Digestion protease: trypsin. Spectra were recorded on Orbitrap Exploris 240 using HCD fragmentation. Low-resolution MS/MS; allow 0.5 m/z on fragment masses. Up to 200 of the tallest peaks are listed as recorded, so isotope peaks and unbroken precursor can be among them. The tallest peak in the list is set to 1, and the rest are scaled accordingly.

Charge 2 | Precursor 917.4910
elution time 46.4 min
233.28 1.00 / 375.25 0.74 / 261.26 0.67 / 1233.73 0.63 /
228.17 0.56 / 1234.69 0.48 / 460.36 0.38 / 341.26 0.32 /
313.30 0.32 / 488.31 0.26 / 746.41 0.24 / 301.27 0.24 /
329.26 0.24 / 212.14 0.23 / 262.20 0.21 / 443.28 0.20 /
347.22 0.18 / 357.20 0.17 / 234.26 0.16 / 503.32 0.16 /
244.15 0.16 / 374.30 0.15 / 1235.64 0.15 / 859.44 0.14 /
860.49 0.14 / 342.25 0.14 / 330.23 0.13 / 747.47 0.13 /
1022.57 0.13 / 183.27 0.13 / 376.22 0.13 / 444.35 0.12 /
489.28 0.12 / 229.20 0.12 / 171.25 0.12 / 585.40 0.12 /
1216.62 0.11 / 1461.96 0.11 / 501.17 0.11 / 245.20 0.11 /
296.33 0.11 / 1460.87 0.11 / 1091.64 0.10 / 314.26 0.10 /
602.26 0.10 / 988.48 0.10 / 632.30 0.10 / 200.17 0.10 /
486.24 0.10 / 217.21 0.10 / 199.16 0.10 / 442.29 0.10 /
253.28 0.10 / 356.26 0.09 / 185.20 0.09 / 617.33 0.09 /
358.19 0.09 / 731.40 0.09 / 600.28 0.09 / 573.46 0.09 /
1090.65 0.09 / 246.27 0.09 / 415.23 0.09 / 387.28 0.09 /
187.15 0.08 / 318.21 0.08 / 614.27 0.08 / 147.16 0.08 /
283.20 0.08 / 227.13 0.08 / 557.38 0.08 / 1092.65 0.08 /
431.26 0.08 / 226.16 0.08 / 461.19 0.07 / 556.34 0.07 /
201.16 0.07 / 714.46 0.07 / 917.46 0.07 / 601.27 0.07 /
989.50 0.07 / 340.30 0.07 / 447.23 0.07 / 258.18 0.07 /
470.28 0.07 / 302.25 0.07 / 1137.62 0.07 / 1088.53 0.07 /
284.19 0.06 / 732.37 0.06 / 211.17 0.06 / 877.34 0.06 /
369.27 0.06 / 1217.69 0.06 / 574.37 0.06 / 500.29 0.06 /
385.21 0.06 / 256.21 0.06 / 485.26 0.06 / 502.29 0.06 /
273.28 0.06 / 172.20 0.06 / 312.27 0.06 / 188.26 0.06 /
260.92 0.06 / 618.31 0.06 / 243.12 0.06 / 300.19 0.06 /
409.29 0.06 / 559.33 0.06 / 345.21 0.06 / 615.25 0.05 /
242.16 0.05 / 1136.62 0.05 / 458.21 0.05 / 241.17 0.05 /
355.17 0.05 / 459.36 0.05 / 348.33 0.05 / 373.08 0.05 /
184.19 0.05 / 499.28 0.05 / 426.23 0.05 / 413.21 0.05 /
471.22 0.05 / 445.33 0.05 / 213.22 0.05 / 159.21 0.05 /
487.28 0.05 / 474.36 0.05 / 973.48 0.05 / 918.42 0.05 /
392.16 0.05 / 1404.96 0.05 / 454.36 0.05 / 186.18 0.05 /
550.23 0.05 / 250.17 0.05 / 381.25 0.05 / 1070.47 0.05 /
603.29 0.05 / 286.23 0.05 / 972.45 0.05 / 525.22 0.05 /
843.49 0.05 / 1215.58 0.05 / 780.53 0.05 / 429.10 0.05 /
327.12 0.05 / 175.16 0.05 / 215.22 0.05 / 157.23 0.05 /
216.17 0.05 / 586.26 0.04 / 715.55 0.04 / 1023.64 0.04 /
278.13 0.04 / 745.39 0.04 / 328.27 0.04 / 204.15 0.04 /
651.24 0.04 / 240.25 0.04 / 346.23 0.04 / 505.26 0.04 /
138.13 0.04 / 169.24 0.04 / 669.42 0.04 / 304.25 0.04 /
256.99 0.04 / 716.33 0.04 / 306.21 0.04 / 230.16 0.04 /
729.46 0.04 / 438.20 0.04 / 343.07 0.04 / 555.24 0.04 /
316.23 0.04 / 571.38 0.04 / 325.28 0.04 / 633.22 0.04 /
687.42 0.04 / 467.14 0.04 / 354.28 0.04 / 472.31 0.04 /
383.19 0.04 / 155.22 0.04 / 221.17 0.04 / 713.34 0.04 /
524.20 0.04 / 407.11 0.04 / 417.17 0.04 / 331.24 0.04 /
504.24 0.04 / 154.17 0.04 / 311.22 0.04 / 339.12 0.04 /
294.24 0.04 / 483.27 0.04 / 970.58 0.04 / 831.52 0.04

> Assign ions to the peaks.
147.16 y1+; 228.17 y2-H2O+; 233.28 a2+; 243.12 b2-H2O+; 246.27 y2+; 261.26 b2+; 356.26 b3-H2O+ or y3-H2O+; 374.30 y3+ or b3+; 413.21 b4-H2O+; 431.26 b4+; 460.36 a5+; 470.28 b5-H2O+; 488.31 b5+; 489.28 b5+ isotope; 503.32 y4+; 504.24 y4+ isotope; 573.46 a6+; 617.33 y10++; 632.30 y5+; 633.22 y5+ isotope; 746.41 y6+; 747.47 y6+ isotope; 859.44 y7+; 1022.57 y8+; 1023.64 y8+ isotope; 1136.62 y9+; 1216.62 y10-NH3+; 1217.69 y10-NH3+ isotope; 1233.73 y10+; 1234.69 y10+ isotope; 1460.87 y13+ or b13+

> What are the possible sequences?
  IFIGGLPNYLNEEQVK - near certain

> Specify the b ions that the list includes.
b2, b4 and b5.

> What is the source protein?
Splicing factor U2AF subunit (LOC550656, A0A7M7TFQ2), residues 227 to 242.